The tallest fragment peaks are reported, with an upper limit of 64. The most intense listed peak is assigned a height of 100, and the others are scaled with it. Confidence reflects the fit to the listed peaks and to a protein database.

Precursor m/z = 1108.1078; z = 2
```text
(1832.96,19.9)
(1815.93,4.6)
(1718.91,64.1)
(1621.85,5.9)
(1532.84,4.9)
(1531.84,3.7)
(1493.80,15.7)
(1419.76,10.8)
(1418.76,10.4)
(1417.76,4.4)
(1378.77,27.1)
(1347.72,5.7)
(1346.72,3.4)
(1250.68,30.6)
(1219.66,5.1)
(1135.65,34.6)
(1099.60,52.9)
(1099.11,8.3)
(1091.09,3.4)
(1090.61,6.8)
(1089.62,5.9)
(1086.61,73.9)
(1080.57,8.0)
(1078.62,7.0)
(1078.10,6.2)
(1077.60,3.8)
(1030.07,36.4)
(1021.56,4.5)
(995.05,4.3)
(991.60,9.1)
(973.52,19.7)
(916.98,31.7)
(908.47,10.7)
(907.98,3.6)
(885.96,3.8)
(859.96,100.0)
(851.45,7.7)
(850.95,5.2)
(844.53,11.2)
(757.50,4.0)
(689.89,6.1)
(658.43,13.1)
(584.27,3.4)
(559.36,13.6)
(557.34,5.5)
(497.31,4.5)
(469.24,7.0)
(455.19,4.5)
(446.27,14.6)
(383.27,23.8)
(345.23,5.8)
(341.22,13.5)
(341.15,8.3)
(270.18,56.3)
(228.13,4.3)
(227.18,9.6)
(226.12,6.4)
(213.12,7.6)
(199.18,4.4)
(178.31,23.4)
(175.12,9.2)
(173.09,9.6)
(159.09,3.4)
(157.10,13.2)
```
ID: (+43.01)-ILLNPQDKDGSFSVVITGLR
Probability correct: 0.90
Competing matches: none
PTMs: carbamylation on the N-terminus; Chemical formula: C98H163N27O31; Cleavages seen: 17 of 19; Protein: Polymeric immunoglobulin receptor (PIGR, P01833); Location: 297-316; Organism: Homo sapiens; Neutral mass: 2214.201 Da
Identified fragments:
```text
(1832.96,19.9) (y17)
(1815.93,4.6) (y17-NH3)
(1718.91,64.1) (y16)
(1621.85,5.9) (y15)
(1532.84,4.9) (none)
(1531.84,3.7) (none)
(1493.80,15.7) (y14)
(1419.76,10.8) (none)
(1418.76,10.4) (none)
(1417.76,4.4) (none)
(1378.77,27.1) (y13)
(1347.72,5.7) (none)
(1346.72,3.4) (none)
(1250.68,30.6) (y12)
(1219.66,5.1) (none)
(1135.65,34.6) (y11)
(1099.60,52.9) (p-NH3^2)
(1099.11,8.3) (p-H2O^2)
(1091.09,3.4) (none)
(1090.61,6.8) (none)
(1089.62,5.9) (none)
(1086.61,73.9) (none)
(1080.57,8.0) (b9)
(1078.62,7.0) (none)
(1078.10,6.2) (none)
(1077.60,3.8) (none)
(1030.07,36.4) (y19^2)
(1021.56,4.5) (y19-NH3^2)
(995.05,4.3) (none)
(991.60,9.1) (y9)
(973.52,19.7) (y18^2)
(916.98,31.7) (y17^2)
(908.47,10.7) (y17-NH3^2)
(907.98,3.6) (y17-H2O^2)
(885.96,3.8) (none)
(859.96,100.0) (y16^2)
(851.45,7.7) (y16-NH3^2)
(850.95,5.2) (y16-H2O^2)
(844.53,11.2) (y8)
(757.50,4.0) (y7)
(689.89,6.1) (y13^2)
(658.43,13.1) (y6)
(584.27,3.4) (int. PQDKD)
(559.36,13.6) (y5)
(557.34,5.5) (none)
(497.31,4.5) (b4)
(469.24,7.0) (int. PQDK)
(455.19,4.5) (int. NPQD)
(446.27,14.6) (y4)
(383.27,23.8) (b3)
(345.23,5.8) (y3)
(341.22,13.5) (int. LLN)
(341.15,8.3) (int. PQD)
(270.18,56.3) (b2)
(228.13,4.3) (int. LN)
(227.18,9.6) (int. LL)
(226.12,6.4) (int. PQ)
(213.12,7.6) (none)
(199.18,4.4) (int. LL-CO)
(178.31,23.4) (none)
(175.12,9.2) (y1)
(173.09,9.6) (none)
(159.09,3.4) (none)
(157.10,13.2) (b1)
```

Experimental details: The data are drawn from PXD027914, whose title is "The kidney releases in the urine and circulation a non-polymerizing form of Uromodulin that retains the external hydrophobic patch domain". In terms of species, the sample is from Homo sapiens. The proteins were cleaved with trypsin. Peptide fragmentation: HCD.